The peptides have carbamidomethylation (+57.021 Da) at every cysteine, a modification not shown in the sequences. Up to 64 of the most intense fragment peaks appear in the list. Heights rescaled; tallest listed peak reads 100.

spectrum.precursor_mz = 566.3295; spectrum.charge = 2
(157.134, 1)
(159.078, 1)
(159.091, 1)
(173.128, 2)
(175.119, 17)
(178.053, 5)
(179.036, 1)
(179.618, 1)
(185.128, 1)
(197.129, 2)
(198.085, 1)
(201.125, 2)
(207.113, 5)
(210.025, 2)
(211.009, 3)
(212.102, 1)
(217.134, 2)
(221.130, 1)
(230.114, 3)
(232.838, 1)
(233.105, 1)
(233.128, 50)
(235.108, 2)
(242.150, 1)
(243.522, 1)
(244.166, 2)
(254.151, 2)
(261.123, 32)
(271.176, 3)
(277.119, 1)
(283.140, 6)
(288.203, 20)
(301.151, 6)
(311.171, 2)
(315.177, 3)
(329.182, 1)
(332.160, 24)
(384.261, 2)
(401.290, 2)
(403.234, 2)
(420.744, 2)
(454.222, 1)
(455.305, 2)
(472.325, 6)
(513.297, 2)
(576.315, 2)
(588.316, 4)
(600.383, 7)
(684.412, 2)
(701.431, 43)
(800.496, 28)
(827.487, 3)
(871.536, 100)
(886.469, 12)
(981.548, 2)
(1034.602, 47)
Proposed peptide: PYAVTQALIR (0.99)
Modified residues: none
Elemental formula: C52H86N14O14
Intensity explained: 86%
Backbone bonds with an ion: 9 of 9
Termini: one end was not made by the enzyme
Residues whose order the peaks leave open: none
Labelled peaks: 157.134 int(AL-CO), 173.128 int(VT-CO), 175.119 y1, 185.128 int(AL), 201.125 int(VT), 207.113 int(YA-CO), 212.102 int(TQ-H2O), 230.114 int(TQ), 233.128 a2, 235.108 int(YA), 261.123 b2, 271.176 y2-NH3, 283.140 int(TQA-H2O), 288.203 y2, 301.151 int(TQA), 311.171 int(VTQ-H2O), 329.182 int(VTQ), 332.160 b3, 384.261 y3-NH3, 401.290 y3, 472.325 y4, 600.383 y5, 701.431 y6, 800.496 y7, 871.536 y8, 1034.602 y9

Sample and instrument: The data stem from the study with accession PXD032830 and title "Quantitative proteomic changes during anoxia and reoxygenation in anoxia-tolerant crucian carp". Experimental condition: organism: Carassius carassius. Protease for the digest: trypsin. What were the spectra measured on? Q Exactive.